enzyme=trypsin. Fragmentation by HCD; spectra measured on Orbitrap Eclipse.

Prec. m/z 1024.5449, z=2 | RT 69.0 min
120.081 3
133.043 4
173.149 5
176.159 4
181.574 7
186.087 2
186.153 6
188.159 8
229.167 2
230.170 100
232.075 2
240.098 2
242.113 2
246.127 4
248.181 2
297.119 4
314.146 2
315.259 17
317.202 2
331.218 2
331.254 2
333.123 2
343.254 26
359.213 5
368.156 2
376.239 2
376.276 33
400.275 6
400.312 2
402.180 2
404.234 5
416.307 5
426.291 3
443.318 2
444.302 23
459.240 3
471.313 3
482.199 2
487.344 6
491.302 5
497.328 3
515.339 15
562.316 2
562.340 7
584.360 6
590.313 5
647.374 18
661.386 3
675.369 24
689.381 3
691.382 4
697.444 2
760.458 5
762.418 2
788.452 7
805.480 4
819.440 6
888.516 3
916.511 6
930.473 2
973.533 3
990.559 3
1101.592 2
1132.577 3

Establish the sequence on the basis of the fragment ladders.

Given a precursor m/z of 1024.5449 and a charge of 2+, the neutral mass equals 2047.075 Da.

From a start of water plus a proton (19.018), the y ions read from the C-terminal end:
y1 376.276: +357.258 = K(+229.16)
y2 491.302: +115.026 = D
y3 562.340: +71.038 = A
y4 691.382: +129.042 = E
y5 762.418: +71.036 = A
y6 819.440: +57.022 = G
y? 1132.577: +313.137 = a gap (residues unknown)
Last y ion to whole peptide (MH+): 915.51 = a gap (residues unknown)

Start at 1.007 (a proton) and follow the b series from the N-terminus:
b1 343.254: +342.247 = L/I with the terminal +229.16
b2 444.302: +101.048 = T
b3 515.339: +71.037 = A
b4 675.369: +160.030 = C(+57.02)
b5 788.452: +113.083 = L/I
b6 916.511: +128.059 = Q
b7 973.533: +57.022 = G
b8 1101.592: +128.059 = Q

From b 1101.592, y 819.440 and the neutral mass: 128.06 = Q

Peptide matched to the spectrum: [TMT6plex]-LTAC[Carbamidomethyl]LQGQQGAEADK[TMT6plex], computed mass 2047.077 Da. The masses do not tell L from I, so that choice is not read from the ladders.

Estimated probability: 0.99
Assigned peaks: {"133.043": "Imm-C(cam)", "186.087": "int. QG", "230.170": "intact tag", "232.075": "int. AC[Carbamidomethyl]", "314.146": "int. QGQ", "315.259": "a1", "333.123": "int. TAC[Carbamidomethyl]", "343.254": "b1", "376.276": "y1", "402.180": "int. C[Carbamidomethyl]LQ", "416.307": "a2", "426.291": "b2-H2O", "444.302": "b2", "487.344": "a3", "491.302": "y2", "497.328": "b3-H2O", "515.339": "b3", "562.340": "y3", "647.374": "a4", "675.369": "b4", "691.382": "y4", "760.458": "a5", "762.418": "y5", "788.452": "b5", "819.440": "y6", "888.516": "a6", "916.511": "b6", "930.473": "y7-NH3", "973.533": "b7", "1101.592": "b8", "1132.577": "y9"}